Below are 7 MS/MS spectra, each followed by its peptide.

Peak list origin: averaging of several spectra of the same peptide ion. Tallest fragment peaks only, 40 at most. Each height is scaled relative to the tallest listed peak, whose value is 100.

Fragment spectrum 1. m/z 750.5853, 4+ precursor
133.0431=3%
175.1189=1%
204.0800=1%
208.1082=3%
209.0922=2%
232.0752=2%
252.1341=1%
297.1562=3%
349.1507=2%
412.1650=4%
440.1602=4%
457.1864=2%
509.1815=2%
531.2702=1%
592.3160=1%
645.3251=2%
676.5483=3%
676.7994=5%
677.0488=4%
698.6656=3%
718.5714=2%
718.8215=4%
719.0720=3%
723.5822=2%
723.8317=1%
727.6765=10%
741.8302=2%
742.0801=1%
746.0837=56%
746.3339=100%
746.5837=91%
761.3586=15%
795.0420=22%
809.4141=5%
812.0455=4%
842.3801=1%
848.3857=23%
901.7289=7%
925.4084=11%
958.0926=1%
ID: QPAC[+57.0215]C[+57.0215]TTSC[+57.0215]C[+57.0215]RPSSSVSLLC[+57.0215]RPVC[+57.0215]R (probable, 90%)
Peaks accounted for: 175.1189 (y(1)); 531.2702 (y(4)); 809.4141 (y(14)^2); 645.3251 (y(16)^3); 698.6656 (y(17)^3); 727.6765 (y(18)^3); 761.3586 (y(19)^3); 795.0420 (y(20)^3); 848.3857 (y(21)^3); 901.7289 (y(22)^3); 676.5483 (y(22)^4); 925.4084 (y(23)^3); 718.5714 (y(24)^4); 297.1562 (b(3)); 457.1864 (b(4)); 208.1082 (b(2)-18); 209.0922 (b(2)-17); 440.1602 (b(4)-17); 746.0837 (prec-18^4); 746.3339 (prec-17^4); 204.0800 (internal AC[+57.0215]-28); 232.0752 (internal AC[+57.0215]); 133.0431 (imm. C(cam)); 676.7994 (y(22)^4 iso1); 677.0488 (y(22)^4 iso2); 718.8215 (y(24)^4 iso1); 719.0720 (y(24)^4 iso2); 746.5837 (prec-17^4 iso1)

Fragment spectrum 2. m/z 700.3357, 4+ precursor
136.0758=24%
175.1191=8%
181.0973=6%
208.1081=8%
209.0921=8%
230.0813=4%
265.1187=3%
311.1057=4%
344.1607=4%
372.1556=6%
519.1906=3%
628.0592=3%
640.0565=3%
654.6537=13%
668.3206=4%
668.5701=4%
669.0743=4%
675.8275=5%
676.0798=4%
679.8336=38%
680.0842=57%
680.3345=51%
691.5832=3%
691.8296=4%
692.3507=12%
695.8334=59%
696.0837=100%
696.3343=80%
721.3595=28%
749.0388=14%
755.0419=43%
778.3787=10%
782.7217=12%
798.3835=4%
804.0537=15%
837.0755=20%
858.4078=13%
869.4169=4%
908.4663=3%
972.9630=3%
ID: QPYM[+15.9949]TSISYRPAC[+57.0215]YRPC[+57.0215]YSILR (probable, 90%)
Peaks accounted for: 175.1191 (y(1)); 908.4663 (y(7)); 778.3787 (y(12)^2); 654.6537 (y(15)^3); 692.3507 (y(16)^3); 721.3595 (y(17)^3); 755.0419 (y(18)^3); 804.0537 (y(19)^3); 858.4078 (y(20)^3); 668.3206 (y(21)^4); 972.9630 (y(15)-17^2); 208.1081 (b(2)-18); 209.0921 (b(2)-17); 372.1556 (b(3)-17); 519.1906 (b(4)-17); 695.8334 (prec-18^4); 696.0837 (prec-17^4); 311.1057 (internal YM[+15.9949]); 136.0758 (imm. Y); 668.5701 (y(21)^4 iso1); 696.3343 (prec-17^4 iso1)

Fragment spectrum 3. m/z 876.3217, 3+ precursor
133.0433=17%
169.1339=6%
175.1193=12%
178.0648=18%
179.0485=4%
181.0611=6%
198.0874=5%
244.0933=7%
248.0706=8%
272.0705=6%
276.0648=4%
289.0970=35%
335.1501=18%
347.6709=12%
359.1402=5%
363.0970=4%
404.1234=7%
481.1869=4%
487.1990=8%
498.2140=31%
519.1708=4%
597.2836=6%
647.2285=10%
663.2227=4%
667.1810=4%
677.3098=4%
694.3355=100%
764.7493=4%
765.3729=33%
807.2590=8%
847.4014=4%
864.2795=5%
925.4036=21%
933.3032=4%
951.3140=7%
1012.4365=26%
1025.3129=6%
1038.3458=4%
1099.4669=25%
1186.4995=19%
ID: C[+57.0215]QPTC[+57.0215]C[+57.0215]GSSC[+57.0215]DQSSSC[+57.0215]APVYC[+57.0215]R (confident, 99%)
Peaks accounted for: 175.1193 (y(1)); 335.1501 (y(2)); 498.2140 (y(3)); 597.2836 (y(4)); 694.3355 (y(5)); 347.6709 (y(5)^2); 765.3729 (y(6)); 925.4036 (y(7)); 1012.4365 (y(8)); 1099.4669 (y(9)); 1186.4995 (y(10)); 289.0970 (b(2)); 487.1990 (b(4)); 647.2285 (b(5)); 807.2590 (b(6)); 864.2795 (b(7)); 951.3140 (b(8)); 1038.3458 (b(9)); 481.1869 (y(3)-17); 677.3098 (y(5)-17); 272.0705 (b(2)-17); 933.3032 (b(8)-18); 133.0433 (a(1)); 244.0933 (internal DQ); 248.0706 (internal SC[+57.0215]); 276.0648 (internal C[+57.0215]D); 359.1402 (internal PTC[+57.0215]); 363.0970 (internal SC[+57.0215]D); 404.1234 (internal C[+57.0215]DQ); 519.1708 (internal PTC[+57.0215]C[+57.0215]); 663.2227 (internal PTC[+57.0215]C[+57.0215]GS)

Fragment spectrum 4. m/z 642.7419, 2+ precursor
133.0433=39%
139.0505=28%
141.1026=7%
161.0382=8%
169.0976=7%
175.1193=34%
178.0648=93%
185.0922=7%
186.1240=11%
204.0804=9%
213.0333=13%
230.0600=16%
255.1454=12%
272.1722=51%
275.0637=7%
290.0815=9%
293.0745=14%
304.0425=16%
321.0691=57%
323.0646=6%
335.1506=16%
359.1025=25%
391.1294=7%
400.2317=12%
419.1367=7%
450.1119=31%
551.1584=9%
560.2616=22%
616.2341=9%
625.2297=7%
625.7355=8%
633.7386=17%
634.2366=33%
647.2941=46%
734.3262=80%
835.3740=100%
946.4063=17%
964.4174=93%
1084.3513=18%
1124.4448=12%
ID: C[+57.0215]C[+57.0215]ETSSC[+57.0215]QPR (confident, 99%)
Peaks accounted for: 175.1193 (y(1)); 272.1722 (y(2)); 400.2317 (y(3)); 560.2616 (y(4)); 647.2941 (y(5)); 734.3262 (y(6)); 835.3740 (y(7)); 964.4174 (y(8)); 1124.4448 (y(9)); 321.0691 (b(2)); 450.1119 (b(3)); 551.1584 (b(4)); 255.1454 (y(2)-17); 946.4063 (y(8)-18); 133.0433 (a(1)); 293.0745 (a(2)); 633.7386 (prec-18^2); 290.0815 (internal C[+57.0215]E); 391.1294 (internal C[+57.0215]ET)

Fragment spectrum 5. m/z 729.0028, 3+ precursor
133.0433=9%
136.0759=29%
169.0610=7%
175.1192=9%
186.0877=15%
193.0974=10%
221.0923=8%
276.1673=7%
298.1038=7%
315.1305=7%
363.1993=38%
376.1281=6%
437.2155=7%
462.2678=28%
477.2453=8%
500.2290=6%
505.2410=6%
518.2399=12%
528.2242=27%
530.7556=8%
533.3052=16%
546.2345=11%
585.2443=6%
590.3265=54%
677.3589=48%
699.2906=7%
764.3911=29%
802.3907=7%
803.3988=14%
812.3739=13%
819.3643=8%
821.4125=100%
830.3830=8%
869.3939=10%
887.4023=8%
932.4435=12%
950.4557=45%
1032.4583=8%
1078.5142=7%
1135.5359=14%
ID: GTGC[+57.0215]GIGGGIGYGQEGSSGAVSTR (confident, 99%)
Peaks accounted for: 175.1192 (y(1)); 276.1673 (y(2)); 363.1993 (y(3)); 462.2678 (y(4)); 533.3052 (y(5)); 590.3265 (y(6)); 677.3589 (y(7)); 764.3911 (y(8)); 821.4125 (y(9)); 950.4557 (y(10)); 1078.5142 (y(11)); 1135.5359 (y(12)); 376.1281 (b(4)); 546.2345 (b(6)); 830.3830 (b(10)); 887.4023 (b(11)); 803.3988 (y(9)-18); 932.4435 (y(10)-18); 530.7556 (y(11)-18^2); 528.2242 (b(6)-18); 585.2443 (b(7)-18); 699.2906 (b(9)-18); 812.3739 (b(10)-18); 869.3939 (b(11)-18); 1032.4583 (b(12)-18); 518.2399 (a(6)); 802.3907 (a(10)); 186.0877 (internal GQ); 193.0974 (internal GY-28); 221.0923 (internal GY); 315.1305 (internal GQE); 133.0433 (imm. C(cam)); 136.0759 (imm. Y)

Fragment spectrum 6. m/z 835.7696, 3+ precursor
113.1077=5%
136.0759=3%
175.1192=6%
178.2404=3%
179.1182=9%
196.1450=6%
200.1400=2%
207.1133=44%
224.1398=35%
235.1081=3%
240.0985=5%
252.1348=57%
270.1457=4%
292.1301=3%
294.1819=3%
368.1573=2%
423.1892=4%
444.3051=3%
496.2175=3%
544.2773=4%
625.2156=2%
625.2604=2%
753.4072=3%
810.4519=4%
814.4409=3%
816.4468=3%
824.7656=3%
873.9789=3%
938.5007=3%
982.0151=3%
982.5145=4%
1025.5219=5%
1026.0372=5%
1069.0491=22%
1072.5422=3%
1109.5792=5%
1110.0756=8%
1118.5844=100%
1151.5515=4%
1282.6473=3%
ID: [+42.0106]-QVVSSSEQLQSYQAEIIELRR (probable, 90%)
Peaks accounted for: 175.1192 (y(1)); 444.3051 (y(3)); 753.4072 (y(12)^2); 873.9789 (y(14)^2); 938.5007 (y(15)^2); 982.0151 (y(16)^2); 1069.0491 (y(18)^2); 1118.5844 (y(19)^2); 270.1457 (b(2)); 1109.5792 (y(19)-18^2); 1110.0756 (y(19)-17^2); 252.1348 (b(2)-18); 292.1301 (internal YQ); 136.0759 (imm. Y); 982.5145 (y(16)^2 iso1)

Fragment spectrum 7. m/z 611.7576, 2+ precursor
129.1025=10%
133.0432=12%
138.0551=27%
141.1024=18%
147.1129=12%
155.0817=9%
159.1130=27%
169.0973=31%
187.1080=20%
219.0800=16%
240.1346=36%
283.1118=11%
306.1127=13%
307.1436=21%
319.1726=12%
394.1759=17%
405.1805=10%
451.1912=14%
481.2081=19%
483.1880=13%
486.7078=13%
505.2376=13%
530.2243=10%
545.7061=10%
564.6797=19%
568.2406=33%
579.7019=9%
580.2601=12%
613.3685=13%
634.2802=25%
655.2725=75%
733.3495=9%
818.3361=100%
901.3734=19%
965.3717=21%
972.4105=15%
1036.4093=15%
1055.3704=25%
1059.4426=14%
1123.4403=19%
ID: VSAM[+15.9949]YSSSSC[+57.0215]K (confident, 99%)
Peaks accounted for: 147.1129 (y(1)); 307.1436 (y(2)); 394.1759 (y(3)); 481.2081 (y(4)); 818.3361 (y(7)); 965.3717 (y(8)); 483.1880 (y(8)^2); 1036.4093 (y(9)); 1123.4403 (y(10)); 187.1080 (b(2)); 405.1805 (b(4)); 568.2406 (b(5)); 655.2725 (b(6)); 129.1025 (y(1)-18); 901.3734 (y(8)-64); 451.1912 (y(8)-64^2); 972.4105 (y(9)-64); 1059.4426 (y(10)-64); 169.0973 (b(2)-18); 240.1346 (b(3)-18); 159.1130 (a(2)); 219.0800 (internal AM[+15.9949]); 306.1127 (internal SAM[+15.9949]); 133.0432 (imm. C(cam))

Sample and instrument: Organism(s): Homo sapiens. Precursors were fragmented using HCD.